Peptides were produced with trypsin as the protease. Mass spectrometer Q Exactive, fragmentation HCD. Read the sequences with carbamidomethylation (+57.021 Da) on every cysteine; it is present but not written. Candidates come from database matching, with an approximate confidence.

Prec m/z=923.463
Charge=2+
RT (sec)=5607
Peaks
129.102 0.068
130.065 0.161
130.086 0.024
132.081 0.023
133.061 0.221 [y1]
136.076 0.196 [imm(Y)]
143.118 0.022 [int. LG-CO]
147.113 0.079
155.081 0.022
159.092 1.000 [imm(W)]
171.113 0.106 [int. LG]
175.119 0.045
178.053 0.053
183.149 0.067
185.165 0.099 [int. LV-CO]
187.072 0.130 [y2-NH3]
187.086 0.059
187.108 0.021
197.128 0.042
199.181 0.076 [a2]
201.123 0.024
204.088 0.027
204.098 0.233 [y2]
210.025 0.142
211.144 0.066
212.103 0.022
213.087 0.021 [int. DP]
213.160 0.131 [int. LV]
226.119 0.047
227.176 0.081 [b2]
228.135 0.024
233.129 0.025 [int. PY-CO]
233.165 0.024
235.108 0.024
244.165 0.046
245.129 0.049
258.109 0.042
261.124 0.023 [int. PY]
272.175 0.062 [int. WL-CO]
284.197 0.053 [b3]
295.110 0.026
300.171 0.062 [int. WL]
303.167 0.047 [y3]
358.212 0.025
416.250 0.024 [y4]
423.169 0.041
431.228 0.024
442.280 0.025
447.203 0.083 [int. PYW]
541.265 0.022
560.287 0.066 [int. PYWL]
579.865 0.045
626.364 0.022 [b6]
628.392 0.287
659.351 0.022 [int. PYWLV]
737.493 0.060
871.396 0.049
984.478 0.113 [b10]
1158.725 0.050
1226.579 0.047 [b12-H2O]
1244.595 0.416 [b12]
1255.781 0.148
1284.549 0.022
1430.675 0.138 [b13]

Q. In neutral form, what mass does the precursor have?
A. The calculation (m/z − 1.00728) × 2 returns 1844.911 Da.

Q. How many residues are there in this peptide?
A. The peptide is 17 residues long.

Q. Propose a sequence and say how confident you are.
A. ILGWGVEGGDPYWLVAN (confidence 0.99)